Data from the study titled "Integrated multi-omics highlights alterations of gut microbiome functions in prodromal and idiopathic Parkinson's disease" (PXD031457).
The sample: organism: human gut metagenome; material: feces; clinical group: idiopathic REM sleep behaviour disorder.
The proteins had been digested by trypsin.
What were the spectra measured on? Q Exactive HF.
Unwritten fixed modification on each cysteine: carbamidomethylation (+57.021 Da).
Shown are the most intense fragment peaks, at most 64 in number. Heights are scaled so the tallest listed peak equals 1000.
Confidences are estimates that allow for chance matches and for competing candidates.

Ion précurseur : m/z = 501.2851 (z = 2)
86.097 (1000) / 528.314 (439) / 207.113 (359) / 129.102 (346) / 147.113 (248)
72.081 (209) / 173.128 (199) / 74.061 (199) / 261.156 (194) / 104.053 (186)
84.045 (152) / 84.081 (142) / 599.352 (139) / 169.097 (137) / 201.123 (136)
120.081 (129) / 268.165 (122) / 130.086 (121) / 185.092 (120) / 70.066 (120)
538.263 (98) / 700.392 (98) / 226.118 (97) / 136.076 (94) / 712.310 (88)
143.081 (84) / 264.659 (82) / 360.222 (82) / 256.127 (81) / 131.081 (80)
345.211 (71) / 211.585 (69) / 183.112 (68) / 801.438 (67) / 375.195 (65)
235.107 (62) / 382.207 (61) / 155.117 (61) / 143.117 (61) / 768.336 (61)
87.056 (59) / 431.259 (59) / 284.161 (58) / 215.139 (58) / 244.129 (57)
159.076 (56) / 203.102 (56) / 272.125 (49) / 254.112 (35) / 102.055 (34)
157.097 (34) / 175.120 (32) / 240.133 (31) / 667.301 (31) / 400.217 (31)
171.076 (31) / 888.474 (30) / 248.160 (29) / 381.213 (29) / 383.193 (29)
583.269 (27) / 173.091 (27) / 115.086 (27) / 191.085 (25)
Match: LSTTAPAVNK
How sure: firm
Modified residues: none; Chemical formula: C43H76N12O15; Calculated mass: 1000.5553 Da; Explained intensity: 66%; Bonds covered: 9 of 9; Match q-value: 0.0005; Order not fixed by the main ion series: none
Marked peaks: [(70.066, "Imm-P"), (72.081, "Imm-V"), (74.061, "Imm-T"), (84.081, "Imm-K-NH3"), (86.097, "Imm-L/I"), (87.056, "Imm-N"), (129.102, "y1-H2O"), (130.086, "y1-NH3"), (147.113, "y1"), (169.097, "internal AP"), (173.091, "internal TA"), (173.128, "a2"), (183.112, "b2-H2O"), (185.092, "internal TT-H2O"), (201.123, "b2"), (203.102, "internal TT"), (240.133, "internal APA"), (244.129, "y2-NH3"), (261.156, "y2"), (264.659, "y5²⁺"), (268.165, "internal PAV"), (284.161, "b3-H2O"), (360.222, "y3"), (382.207, "internal PAVN"), (431.259, "y4"), (528.314, "y5"), (599.352, "y6"), (700.392, "y7"), (801.438, "y8"), (888.474, "y9")]